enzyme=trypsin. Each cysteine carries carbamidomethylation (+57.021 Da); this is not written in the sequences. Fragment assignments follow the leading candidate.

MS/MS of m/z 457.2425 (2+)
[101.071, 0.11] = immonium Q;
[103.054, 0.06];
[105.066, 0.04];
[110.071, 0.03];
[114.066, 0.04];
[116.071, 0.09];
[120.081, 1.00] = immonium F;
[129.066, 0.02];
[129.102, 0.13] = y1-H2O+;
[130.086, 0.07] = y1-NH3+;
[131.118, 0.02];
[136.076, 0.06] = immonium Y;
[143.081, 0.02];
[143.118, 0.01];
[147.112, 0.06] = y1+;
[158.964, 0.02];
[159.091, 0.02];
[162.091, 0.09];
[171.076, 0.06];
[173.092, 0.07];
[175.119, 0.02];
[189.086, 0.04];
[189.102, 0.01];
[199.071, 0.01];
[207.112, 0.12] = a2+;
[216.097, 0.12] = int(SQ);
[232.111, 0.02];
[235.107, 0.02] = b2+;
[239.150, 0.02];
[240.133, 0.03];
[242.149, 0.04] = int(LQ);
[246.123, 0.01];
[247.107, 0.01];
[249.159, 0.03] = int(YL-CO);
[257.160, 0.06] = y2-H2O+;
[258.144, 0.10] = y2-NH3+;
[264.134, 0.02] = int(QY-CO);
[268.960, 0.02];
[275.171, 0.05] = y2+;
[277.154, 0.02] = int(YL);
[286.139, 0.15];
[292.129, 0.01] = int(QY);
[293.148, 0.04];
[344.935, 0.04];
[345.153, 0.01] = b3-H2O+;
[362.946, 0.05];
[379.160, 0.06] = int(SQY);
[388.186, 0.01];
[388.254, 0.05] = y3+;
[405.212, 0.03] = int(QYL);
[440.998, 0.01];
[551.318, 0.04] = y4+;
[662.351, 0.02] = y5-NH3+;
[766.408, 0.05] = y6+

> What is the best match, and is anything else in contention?
FSQYLQK (99%)

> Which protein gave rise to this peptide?
Albumin (Alb, P02770), residues 51 to 57.

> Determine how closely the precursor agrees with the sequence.
The mass error is -0.1 ppm, as the calculated m/z is 457.2425.

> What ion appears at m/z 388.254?
m/z 388.254 is labelled y3+, which refers to the last 3 residues (LQK), charge 1+.

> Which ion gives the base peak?
m/z 120.081 = immonium F; the immonium ion of phenylalanine.